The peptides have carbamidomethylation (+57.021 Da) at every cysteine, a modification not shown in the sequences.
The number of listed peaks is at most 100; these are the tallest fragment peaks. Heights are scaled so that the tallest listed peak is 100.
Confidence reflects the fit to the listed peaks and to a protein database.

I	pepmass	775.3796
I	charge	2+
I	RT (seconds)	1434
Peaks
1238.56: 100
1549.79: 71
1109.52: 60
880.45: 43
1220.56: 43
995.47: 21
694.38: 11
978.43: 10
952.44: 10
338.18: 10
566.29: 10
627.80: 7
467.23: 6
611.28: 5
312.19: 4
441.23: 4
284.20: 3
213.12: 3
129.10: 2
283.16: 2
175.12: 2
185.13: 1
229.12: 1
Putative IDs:
* [+27.9949]-IAVENDGEKVEYR | 0.90
Elemental formula: C66H104N18O25
Monoisotopic mass: 1548.7420 Da
Precursor mass error: +1.7 ppm
Share of listed intensity explained: 75%
Backbone bonds with an ion: 10 of 12
Protein: rRNA 2'-O-methyltransferase fibrillarin (CHLRE_02g077300v5, A8IA86)
Species: Chlamydomonas reinhardtii
Neutral mass: 1548.745 Da
Peak assignments:
175.12 y1
338.18 y2
467.23 y3
566.29 y4
694.38 y5
880.45 y7
995.47 y8
1109.52 y9
1238.56 y10
213.12 b2
312.19 b3
441.23 b4
1220.56 y10-H2O
185.13 a2
284.20 a3
229.12 int. VE

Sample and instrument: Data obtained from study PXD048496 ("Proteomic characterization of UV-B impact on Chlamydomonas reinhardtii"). This sample is of Chlamydomonas reinhardtii origin. Experimental condition: material: cells, membrane-enriched pellet; treatment: control (UV-B blocked); time: 16 h; medium: High Salt Medium. The protein sample was treated with trypsin for digestion. Recorded on Q Exactive HF.